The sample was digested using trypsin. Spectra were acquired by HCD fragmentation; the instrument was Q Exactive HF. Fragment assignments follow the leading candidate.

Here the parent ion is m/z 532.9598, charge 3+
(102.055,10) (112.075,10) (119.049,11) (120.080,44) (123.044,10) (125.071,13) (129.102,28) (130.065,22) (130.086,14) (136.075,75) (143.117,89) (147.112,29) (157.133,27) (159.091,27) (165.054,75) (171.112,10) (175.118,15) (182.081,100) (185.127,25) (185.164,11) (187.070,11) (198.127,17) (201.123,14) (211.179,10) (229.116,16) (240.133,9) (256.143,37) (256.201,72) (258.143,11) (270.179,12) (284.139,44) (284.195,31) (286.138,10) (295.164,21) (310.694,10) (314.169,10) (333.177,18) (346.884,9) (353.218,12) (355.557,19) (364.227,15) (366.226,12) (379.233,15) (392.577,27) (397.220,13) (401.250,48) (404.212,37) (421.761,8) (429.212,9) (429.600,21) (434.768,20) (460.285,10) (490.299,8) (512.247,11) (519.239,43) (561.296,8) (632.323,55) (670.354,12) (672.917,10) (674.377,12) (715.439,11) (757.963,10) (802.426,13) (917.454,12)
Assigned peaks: 147.112 = y1, 333.177 = y3, 404.212 = y4, 519.239 = y5, 632.323 = y6, 802.426 = y8, 917.454 = y9, 171.112 = b1, 284.195 = b2, 129.102 = y1-H2O, 130.086 = y1-NH3, 258.143 = y2-H2O, 143.117 = a1, 256.201 = a2, 286.138 = internal-LDG, 397.220 = internal-LPW, 512.247 = internal-PWLD, 102.055 = imm(E), 159.091 = imm(W)
Sequences that fit: {"(cam)-LLPWLDGLLDAGEK": "85%", "anything else": "15%"}
Mods: carbamidomethylation on the N-terminus; Molecular formula: C74H117N17O22; Precursor error: +1.0 ppm; Explained intensity: 36%; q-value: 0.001